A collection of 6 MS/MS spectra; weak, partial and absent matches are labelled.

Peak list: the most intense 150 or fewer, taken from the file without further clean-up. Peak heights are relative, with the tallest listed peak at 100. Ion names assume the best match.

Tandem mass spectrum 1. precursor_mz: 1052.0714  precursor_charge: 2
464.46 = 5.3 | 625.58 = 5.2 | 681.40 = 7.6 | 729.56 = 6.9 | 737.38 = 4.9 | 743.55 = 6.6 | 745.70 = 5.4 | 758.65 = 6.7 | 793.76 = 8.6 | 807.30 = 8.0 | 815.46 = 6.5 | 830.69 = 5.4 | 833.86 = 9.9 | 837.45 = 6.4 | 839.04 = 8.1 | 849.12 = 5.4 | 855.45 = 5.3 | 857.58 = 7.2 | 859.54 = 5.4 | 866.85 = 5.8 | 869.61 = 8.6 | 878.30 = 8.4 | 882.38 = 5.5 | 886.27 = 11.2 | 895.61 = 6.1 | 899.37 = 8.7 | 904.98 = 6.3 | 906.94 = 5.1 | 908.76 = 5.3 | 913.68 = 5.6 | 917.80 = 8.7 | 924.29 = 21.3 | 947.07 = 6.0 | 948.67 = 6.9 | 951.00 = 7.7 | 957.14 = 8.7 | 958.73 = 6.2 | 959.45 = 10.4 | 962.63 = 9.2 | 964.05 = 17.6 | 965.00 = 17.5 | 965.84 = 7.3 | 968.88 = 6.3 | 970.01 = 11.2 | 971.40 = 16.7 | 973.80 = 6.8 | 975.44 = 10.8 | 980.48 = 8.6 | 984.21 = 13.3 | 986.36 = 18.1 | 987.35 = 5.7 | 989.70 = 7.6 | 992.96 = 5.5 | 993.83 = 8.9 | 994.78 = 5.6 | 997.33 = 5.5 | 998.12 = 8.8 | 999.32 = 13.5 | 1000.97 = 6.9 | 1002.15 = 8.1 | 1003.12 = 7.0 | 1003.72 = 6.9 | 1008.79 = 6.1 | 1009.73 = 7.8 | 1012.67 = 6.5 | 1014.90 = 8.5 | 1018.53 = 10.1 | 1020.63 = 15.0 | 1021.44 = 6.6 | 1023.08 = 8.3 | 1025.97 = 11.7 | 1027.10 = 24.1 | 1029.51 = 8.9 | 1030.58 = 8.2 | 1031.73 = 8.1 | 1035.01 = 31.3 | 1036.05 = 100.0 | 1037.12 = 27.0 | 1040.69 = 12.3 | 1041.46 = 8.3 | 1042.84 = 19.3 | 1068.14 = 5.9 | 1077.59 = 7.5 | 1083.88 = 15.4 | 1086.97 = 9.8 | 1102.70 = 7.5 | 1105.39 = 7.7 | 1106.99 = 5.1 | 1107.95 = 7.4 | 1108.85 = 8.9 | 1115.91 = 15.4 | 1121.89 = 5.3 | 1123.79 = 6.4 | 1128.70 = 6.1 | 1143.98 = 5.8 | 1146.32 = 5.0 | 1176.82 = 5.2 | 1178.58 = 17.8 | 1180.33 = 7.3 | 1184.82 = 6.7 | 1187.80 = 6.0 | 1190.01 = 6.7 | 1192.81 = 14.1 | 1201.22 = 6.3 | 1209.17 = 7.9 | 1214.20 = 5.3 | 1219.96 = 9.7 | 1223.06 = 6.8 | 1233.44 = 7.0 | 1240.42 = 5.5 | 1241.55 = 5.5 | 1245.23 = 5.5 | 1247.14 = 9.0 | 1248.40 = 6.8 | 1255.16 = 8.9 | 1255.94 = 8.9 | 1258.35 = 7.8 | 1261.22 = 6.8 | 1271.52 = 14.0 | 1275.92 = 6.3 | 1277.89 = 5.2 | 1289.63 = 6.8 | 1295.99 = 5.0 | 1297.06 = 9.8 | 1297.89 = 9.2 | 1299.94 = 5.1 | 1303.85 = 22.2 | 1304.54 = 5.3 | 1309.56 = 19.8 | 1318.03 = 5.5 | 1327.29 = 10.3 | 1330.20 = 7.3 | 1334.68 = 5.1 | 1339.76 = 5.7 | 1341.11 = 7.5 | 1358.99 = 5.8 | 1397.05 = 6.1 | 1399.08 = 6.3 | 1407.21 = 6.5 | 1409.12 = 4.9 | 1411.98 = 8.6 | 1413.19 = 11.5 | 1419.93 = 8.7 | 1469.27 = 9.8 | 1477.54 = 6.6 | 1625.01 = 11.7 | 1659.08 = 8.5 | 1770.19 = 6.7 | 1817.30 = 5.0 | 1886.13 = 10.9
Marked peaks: none made
ID: unknown
Neutral mass: 2102.128 Da

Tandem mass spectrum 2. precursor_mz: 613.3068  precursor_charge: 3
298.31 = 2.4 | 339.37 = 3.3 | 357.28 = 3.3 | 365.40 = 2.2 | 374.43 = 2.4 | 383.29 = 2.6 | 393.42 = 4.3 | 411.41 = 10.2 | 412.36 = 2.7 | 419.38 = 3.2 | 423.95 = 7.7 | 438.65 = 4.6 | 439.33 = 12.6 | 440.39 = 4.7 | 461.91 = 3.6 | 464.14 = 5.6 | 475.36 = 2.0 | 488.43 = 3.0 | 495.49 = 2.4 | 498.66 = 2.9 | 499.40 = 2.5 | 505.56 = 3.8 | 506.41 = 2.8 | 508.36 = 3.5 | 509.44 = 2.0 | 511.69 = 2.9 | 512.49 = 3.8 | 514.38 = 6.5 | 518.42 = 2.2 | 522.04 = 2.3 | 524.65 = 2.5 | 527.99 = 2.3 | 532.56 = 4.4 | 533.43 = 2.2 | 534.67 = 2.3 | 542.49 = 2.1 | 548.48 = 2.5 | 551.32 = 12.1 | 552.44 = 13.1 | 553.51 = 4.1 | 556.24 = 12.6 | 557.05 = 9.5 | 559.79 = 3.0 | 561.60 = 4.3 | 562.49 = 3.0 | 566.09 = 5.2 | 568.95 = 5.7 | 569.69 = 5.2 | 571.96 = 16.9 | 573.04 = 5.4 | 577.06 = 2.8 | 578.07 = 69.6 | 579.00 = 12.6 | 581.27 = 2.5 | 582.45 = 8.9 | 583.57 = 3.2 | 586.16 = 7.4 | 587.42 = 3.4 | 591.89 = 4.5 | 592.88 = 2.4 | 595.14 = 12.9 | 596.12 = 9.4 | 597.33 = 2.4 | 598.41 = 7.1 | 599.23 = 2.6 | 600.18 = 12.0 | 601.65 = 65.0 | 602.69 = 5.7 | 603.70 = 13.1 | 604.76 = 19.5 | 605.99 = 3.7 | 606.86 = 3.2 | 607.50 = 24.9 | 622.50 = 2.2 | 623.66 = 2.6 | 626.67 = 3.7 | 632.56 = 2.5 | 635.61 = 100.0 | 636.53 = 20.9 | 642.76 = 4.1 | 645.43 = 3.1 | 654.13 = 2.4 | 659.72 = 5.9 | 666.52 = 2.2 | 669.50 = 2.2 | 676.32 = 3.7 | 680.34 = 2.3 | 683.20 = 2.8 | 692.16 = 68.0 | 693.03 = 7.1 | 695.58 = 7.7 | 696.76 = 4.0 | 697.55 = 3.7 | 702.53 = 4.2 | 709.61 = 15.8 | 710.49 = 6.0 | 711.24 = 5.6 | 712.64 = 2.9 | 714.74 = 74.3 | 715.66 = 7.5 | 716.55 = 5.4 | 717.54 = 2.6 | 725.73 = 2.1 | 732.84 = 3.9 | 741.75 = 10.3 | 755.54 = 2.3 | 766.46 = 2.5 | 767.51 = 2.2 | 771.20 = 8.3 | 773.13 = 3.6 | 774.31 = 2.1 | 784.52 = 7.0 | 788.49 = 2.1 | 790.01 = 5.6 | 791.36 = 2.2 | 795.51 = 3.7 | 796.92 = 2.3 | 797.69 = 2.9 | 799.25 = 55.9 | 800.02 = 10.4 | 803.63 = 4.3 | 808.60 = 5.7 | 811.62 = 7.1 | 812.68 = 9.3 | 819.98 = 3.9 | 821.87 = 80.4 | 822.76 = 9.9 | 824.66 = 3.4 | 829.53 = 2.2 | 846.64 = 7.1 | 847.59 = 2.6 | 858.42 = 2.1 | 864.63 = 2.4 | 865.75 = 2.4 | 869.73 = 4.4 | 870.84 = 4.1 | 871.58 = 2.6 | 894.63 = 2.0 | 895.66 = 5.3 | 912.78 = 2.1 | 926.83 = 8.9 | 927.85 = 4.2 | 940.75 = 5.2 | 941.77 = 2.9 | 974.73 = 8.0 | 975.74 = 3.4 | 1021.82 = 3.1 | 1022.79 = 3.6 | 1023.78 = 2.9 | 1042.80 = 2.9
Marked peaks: none made
ID: no confident match
Neutral mass: 1836.899 Da

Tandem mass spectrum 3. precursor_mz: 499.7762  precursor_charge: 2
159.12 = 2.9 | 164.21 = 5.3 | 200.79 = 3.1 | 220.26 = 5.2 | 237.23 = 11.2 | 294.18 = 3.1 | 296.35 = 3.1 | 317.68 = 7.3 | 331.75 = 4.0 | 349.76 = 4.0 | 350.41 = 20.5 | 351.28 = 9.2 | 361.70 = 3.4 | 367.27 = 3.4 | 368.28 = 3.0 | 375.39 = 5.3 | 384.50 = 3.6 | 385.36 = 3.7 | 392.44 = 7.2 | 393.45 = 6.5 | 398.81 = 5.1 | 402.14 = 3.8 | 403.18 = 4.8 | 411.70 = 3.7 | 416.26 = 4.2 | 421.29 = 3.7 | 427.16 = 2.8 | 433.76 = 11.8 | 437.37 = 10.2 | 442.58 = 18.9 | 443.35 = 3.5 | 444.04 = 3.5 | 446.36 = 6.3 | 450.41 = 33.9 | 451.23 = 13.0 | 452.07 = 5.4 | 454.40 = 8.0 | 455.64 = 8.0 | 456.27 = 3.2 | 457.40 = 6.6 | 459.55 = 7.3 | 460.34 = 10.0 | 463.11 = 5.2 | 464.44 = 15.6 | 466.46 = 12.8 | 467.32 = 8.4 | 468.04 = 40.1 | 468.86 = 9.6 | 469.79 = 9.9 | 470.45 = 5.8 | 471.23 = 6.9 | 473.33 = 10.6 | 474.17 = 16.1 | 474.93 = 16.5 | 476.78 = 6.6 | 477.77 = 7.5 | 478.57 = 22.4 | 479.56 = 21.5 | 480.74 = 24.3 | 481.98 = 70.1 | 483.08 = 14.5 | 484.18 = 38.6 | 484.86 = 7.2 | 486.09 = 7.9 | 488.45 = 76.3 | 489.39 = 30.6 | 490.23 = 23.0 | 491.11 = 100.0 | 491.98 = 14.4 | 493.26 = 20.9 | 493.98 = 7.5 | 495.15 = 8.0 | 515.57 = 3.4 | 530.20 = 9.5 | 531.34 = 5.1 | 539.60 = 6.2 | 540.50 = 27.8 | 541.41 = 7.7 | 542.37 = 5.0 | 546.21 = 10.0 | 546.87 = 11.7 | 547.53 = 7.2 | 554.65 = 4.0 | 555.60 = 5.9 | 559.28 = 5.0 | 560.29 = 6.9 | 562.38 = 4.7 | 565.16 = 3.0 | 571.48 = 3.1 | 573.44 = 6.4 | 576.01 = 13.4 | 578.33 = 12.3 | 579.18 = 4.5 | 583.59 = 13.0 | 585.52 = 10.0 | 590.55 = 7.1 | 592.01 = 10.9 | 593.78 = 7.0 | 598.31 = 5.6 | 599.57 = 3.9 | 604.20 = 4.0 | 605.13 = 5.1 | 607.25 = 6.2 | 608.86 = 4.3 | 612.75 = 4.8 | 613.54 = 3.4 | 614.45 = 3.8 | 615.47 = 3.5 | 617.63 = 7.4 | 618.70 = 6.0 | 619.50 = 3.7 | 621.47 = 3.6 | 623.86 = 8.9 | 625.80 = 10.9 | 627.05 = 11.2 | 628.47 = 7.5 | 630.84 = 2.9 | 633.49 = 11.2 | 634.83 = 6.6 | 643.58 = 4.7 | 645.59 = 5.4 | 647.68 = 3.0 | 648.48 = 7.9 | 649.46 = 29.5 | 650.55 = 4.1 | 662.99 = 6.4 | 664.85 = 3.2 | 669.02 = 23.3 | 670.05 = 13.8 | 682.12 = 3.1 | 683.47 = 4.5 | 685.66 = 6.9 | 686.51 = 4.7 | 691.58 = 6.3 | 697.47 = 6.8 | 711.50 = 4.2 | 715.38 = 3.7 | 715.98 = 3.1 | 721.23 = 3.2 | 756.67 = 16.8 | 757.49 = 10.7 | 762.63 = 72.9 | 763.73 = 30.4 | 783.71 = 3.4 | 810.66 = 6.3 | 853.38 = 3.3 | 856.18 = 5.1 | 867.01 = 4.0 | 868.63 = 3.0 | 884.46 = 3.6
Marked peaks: 237.23 is b_2, 350.41 is b_3, 450.41 is y_4, 451.23 is y_4 iso1, 491.11 is prec-H2O 2+, 578.33 is y_5, 579.18 is y_5 iso1, 649.46 is y_6, 650.55 is y_6 iso1, 762.63 is y_7, 763.73 is y_7 iso1
ID: VHIAQGVM[Oxidation]K
Probability: 0.55
Also possible: something else (0.45)
Neutral mass: 997.538 Da

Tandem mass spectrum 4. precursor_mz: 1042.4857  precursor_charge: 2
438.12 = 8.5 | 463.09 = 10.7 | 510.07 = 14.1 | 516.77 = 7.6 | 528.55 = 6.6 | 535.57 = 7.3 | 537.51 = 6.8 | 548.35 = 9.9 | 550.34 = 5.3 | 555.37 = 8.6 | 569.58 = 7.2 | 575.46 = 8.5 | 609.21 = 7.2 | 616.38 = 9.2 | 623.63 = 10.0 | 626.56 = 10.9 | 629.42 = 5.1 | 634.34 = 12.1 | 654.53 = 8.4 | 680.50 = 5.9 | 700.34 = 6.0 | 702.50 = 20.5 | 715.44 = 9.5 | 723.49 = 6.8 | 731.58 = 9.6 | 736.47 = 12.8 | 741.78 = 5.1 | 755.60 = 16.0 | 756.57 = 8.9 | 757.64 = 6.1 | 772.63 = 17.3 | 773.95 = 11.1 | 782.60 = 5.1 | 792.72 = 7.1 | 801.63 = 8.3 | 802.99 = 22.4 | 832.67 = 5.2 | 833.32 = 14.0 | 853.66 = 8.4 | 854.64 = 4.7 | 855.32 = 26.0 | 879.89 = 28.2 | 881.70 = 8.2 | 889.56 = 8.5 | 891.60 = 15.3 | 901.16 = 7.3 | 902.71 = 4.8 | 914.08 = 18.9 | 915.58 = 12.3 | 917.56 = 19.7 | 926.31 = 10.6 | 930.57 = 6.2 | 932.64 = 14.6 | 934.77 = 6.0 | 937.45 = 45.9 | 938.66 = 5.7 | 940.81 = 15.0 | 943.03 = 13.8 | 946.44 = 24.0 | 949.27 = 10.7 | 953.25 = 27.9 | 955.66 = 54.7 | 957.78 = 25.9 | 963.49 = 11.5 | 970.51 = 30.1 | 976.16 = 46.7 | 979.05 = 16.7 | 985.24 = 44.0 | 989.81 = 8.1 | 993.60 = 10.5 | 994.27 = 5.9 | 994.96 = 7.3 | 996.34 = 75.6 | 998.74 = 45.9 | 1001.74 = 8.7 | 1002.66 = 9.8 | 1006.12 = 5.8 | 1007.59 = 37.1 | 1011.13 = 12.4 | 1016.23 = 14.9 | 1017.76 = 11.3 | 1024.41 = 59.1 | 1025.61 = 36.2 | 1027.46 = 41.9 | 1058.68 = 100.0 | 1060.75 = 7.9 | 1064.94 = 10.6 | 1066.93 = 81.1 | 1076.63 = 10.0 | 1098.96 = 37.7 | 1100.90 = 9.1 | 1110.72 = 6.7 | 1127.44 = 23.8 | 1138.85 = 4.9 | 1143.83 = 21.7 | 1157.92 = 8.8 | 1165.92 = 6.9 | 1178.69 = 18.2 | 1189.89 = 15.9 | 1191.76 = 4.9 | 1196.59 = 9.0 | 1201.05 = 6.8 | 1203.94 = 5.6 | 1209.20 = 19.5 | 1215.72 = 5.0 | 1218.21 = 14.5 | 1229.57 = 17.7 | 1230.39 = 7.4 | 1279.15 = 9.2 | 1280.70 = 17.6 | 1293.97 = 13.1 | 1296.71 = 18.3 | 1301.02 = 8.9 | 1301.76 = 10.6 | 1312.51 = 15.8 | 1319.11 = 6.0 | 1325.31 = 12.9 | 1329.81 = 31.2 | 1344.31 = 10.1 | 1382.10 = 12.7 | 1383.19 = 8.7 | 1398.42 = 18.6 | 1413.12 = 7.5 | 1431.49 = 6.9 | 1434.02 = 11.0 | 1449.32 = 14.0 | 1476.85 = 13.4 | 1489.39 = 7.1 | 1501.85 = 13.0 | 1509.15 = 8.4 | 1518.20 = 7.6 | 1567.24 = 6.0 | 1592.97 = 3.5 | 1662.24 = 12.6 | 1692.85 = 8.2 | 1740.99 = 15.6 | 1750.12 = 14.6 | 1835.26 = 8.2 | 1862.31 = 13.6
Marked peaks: none made
ID: none found
Neutral mass: 2082.957 Da

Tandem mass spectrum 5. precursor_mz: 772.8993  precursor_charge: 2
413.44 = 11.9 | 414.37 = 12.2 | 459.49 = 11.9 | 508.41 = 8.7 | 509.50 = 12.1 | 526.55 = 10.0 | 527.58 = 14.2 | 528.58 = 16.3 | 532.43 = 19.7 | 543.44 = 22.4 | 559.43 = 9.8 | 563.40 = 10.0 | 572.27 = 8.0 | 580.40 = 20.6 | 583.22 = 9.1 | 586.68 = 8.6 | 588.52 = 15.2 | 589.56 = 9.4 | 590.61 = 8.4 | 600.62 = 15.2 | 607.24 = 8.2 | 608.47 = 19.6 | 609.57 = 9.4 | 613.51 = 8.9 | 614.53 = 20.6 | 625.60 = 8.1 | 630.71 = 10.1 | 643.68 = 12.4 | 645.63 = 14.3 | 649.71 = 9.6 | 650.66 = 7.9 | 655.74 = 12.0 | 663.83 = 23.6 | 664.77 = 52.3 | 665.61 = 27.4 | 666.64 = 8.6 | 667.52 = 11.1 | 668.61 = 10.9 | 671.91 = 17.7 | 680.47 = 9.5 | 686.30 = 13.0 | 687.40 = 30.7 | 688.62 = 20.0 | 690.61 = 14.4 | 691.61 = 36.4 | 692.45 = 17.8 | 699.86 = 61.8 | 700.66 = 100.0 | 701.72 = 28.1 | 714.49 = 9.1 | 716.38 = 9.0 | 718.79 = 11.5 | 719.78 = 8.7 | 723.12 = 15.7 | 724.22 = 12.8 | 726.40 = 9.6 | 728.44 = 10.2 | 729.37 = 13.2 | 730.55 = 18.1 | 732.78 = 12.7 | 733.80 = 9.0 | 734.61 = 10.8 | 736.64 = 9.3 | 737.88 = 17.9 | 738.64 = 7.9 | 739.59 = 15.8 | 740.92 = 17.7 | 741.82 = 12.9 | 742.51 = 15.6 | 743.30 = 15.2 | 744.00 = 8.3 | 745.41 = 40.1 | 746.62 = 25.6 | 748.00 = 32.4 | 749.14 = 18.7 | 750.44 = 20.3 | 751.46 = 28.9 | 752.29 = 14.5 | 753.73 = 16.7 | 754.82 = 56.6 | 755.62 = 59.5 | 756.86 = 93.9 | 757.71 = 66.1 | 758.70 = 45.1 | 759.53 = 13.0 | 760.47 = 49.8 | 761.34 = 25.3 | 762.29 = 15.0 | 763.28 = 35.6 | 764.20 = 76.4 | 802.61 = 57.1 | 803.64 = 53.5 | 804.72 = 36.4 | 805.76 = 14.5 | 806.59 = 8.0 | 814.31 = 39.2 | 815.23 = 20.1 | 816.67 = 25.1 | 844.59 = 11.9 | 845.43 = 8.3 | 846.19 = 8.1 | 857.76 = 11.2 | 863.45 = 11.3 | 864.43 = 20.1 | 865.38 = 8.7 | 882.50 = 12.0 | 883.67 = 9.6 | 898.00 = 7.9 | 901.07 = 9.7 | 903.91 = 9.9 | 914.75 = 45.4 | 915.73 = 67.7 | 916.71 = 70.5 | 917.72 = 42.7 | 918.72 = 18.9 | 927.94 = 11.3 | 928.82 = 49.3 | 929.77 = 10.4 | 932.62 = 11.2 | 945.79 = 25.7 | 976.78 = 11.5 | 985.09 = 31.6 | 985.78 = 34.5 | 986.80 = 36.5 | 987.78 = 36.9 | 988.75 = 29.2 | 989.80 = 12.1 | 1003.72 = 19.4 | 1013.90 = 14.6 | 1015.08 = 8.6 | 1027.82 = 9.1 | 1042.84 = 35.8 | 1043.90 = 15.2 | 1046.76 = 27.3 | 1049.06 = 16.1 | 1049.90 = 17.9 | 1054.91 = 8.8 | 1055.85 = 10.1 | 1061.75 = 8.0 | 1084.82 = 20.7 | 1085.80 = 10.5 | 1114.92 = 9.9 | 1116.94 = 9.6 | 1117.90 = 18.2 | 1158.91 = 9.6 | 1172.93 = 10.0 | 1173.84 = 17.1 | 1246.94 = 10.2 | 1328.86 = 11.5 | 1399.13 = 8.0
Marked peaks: 532.43 is y_6 or a_6, 543.44 is b_6-NH3, 613.51 is b_7-H2O, 614.53 is b_7-NH3 or y_14 2+, 645.63 is y_7, 764.20 is prec-H2O 2+, 857.76 is y_9, 914.75 is y_10, 985.78 is y_11, 1042.84 is y_12, 1043.90 is y_12 iso1, 1399.13 is b_16
ID: TTDGQGAGVLIGDGGVK
Probability: 0.85
Also possible: something else (0.15)
Modifications: none; Monoisotopic mass: 1543.7842 Da; Precursor error: -0.1 ppm; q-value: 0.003; Neutral mass: 1543.784 Da

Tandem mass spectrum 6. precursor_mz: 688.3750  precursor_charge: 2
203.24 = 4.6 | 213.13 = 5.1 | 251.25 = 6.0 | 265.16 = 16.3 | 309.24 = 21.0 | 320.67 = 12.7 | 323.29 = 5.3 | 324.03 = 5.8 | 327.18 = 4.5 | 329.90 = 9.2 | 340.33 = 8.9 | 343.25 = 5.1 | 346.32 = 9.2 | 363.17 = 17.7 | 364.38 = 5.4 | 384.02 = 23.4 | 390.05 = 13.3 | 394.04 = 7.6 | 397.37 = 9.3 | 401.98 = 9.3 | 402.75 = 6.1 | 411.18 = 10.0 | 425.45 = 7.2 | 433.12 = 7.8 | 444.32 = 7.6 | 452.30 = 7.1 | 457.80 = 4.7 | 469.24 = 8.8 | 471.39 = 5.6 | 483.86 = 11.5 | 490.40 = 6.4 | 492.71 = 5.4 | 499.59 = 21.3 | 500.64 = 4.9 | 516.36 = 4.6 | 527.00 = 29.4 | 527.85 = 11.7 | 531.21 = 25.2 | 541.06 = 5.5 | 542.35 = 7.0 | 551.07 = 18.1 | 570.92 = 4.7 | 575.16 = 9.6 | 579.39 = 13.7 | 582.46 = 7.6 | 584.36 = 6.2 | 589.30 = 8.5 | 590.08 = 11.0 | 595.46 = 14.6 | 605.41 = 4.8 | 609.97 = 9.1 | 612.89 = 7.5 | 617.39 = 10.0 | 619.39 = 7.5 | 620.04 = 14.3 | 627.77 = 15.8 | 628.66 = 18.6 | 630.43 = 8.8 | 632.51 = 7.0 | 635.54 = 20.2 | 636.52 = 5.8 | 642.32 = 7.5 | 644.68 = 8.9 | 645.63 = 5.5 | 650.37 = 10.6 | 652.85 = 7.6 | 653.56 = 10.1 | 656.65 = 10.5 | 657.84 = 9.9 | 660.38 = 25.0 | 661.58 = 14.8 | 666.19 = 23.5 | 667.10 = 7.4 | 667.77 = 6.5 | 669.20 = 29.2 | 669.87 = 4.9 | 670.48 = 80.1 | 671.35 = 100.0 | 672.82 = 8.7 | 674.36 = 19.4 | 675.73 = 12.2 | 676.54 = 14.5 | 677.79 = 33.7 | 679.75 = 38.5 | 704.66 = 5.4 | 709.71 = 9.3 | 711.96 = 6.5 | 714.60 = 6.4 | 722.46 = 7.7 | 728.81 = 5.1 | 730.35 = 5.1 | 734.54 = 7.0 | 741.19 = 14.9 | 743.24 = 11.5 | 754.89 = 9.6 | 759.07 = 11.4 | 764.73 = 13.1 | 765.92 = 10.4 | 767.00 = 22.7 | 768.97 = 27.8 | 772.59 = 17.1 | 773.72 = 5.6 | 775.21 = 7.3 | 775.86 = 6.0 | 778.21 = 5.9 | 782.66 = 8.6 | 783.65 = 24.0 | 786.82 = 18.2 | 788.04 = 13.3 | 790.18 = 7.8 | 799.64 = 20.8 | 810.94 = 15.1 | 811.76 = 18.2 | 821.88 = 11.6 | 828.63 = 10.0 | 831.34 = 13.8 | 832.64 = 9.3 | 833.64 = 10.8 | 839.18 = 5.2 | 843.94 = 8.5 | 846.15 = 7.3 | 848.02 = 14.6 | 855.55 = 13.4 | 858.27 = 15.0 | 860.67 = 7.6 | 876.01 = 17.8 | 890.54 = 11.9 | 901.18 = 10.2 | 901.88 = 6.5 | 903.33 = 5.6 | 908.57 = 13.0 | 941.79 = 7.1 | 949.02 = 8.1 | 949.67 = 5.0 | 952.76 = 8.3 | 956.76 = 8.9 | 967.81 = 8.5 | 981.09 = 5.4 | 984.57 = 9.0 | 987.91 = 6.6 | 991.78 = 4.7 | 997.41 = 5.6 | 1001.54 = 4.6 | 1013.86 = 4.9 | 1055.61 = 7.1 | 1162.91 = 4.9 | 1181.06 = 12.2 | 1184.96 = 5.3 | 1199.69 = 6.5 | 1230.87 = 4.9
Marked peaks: none made
ID: unassigned
Neutral mass: 1374.735 Da

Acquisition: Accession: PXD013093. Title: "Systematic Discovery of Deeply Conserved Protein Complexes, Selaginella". Sample source (organism): Selaginella moellendorffii. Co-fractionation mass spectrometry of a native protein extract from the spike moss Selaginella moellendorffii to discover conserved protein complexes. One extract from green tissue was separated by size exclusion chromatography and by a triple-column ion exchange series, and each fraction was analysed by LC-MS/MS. The digesting enzyme was trypsin. The measurements were made on Orbitrap Fusion Lumos. Fragment masses are of low resolution, good to about 0.5 m/z.